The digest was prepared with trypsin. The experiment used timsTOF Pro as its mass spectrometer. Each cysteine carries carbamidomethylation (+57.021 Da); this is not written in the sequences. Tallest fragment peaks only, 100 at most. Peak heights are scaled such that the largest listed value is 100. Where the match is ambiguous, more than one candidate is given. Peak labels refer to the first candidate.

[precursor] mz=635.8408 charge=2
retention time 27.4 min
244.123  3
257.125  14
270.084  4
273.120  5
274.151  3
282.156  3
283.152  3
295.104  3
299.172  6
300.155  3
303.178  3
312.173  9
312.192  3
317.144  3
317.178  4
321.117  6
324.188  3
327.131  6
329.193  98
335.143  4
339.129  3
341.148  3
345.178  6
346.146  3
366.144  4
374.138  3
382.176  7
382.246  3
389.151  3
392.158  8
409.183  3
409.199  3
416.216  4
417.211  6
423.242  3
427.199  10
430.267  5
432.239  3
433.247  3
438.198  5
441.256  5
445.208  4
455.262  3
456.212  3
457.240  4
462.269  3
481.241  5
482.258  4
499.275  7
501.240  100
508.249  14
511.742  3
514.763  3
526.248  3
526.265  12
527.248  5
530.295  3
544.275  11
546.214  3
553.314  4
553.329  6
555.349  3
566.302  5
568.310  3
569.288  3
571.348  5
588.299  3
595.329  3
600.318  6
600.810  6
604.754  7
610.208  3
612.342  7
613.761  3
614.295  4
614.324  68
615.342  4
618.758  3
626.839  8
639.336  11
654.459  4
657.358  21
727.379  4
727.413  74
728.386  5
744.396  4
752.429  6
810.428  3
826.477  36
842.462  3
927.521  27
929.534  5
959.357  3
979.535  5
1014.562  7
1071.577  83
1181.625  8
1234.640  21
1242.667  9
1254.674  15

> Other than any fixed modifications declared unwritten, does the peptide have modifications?
Modifications to report: none.

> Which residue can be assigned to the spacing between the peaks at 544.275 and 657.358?
The distance between the peaks is 113.083, which fits the residue mass of leucine or isoleucine (L/I), 113.084.

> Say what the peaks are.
{"329.193": "y3+ +PGR", "501.240": "y5+ +GD", "614.324": "y6+ +I", "727.413": "y7+ +L", "826.477": "y8+ +V", "927.521": "y9+ +T", "1014.562": "y10+ +S", "1071.577": "y11+ +G", "600.318": "y12++ +Q", "257.125": "b3+ +AQG", "445.208": "b5+ +ST", "544.275": "b6+ +V", "657.358": "b7+ +L", "312.173": "y3-NH3+", "455.262": "y9-H2O++", "499.275": "y10-NH3++", "1181.625": "y12-H2O+", "327.131": "b4-NH3+", "427.199": "b5-H2O+", "526.265": "b6-H2O+", "527.248": "b6-NH3+", "639.336": "b7-H2O+", "752.429": "b8-H2O+", "810.428": "b9-NH3+", "417.211": "a5+", "626.839": "p-H2O++", "273.120": "QGS internal", "345.178": "GSTV internal"}

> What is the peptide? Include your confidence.
AQGSTVLIGDPGR
ID confidence: almost certain, 99%

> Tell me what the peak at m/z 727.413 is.
The m/z 727.413 peak is y7+, meaning the last 7 residues (LIGDPGR), charge 1+.

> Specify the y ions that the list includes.
y3, y5, y6, y7, y8, y9, y10, y11 and y12.